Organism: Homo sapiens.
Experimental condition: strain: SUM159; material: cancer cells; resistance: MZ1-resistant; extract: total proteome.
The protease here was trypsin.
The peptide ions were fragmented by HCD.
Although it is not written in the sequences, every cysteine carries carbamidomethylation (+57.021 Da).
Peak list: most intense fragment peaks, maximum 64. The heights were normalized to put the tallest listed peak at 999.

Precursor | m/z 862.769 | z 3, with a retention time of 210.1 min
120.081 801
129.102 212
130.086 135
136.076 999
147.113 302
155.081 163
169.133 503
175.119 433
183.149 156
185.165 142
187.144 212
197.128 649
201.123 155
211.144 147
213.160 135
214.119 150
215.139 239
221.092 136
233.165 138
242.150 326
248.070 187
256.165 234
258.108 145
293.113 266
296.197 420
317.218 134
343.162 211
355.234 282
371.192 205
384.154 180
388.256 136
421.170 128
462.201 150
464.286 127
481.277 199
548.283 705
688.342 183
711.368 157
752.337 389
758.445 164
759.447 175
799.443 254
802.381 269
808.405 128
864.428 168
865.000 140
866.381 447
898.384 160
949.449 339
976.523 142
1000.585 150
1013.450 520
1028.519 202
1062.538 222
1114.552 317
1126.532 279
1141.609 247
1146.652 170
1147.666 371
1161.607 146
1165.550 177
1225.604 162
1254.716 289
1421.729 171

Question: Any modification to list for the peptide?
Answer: Yes (oxidation on M19).

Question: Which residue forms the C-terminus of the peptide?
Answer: Arginine (R).

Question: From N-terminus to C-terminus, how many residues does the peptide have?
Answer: 23 amino acid residues.

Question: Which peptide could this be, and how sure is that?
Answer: {"GYYEQTGVGPLPVVLFNGM(ox)PFER": "90%"}

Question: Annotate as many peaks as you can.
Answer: 175.119 is y1+, 548.283 is y4+, 752.337 is y6+, 866.381 is y7+, 1013.450 is y8+, 1126.532 is y9+, 1225.604 is y10+, 1421.729 is y12+, 711.368 is y12++, 221.092 is b2+, 384.154 is b3+, 898.384 is b8+, 1165.550 is b11+, 688.342 is y6-CH4SO+, 802.381 is y7-CH4SO+, 949.449 is y8-CH4SO+, 1062.538 is y9-CH4SO+, 1161.607 is y10-CH4SO+, 214.119 is int(GVG), 296.197 is int(PVV), 421.170 is int(YEQ), 120.081 is imm F, 136.076 is imm Y

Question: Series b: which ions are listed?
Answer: b2, b3, b8 and b11.